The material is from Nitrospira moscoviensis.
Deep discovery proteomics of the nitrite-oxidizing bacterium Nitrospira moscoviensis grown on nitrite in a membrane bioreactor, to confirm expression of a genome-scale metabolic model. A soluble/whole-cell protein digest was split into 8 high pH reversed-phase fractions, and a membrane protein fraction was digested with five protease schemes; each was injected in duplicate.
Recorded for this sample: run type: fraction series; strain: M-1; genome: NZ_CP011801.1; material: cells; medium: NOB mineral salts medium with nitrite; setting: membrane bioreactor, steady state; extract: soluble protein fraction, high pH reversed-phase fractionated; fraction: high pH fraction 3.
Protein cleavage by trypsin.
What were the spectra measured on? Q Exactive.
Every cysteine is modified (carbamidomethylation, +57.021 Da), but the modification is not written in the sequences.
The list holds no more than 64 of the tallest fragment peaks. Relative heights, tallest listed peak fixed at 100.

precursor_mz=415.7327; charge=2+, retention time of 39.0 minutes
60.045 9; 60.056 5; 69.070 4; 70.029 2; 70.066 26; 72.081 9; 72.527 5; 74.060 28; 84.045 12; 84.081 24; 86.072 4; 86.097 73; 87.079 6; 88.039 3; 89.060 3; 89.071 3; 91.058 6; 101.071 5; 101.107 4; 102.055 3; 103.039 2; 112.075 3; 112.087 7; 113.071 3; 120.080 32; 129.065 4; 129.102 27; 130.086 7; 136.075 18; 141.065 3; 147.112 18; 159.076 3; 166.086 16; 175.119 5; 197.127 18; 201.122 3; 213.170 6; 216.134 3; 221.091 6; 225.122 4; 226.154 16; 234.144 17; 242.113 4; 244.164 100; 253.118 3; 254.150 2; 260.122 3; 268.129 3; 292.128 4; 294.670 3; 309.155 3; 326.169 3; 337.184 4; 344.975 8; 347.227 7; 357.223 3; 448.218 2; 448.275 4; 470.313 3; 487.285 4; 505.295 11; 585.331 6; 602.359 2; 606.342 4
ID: [-17.0265]-QLTGTLSK (0.99)
Modified residues: cyclisation to pyroglutamate on the N-terminus
Formula: C36H63N9O13
Intensity explained: 46%
Bonds covered: 6 of 7
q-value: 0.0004
Protein's organism: Nitrospira moscoviensis
Fragment annotation:
mz,ion
147.112,y1
234.144,y2
347.227,y3
448.275,y4
505.295,y5
606.342,y6
225.122,b2
326.169,b3
129.102,y1-H2O
130.086,y1-NH3
216.134,y2-H2O
487.285,y5-H2O
294.670,y6-H2O²⁺
84.045,a1
197.127,a2
242.113,int(TGT-H2O)
260.122,int(TGT)
60.045,imm S
74.060,imm T
84.081,imm K-NH3
86.097,imm L/I
101.071,imm Q
101.107,imm K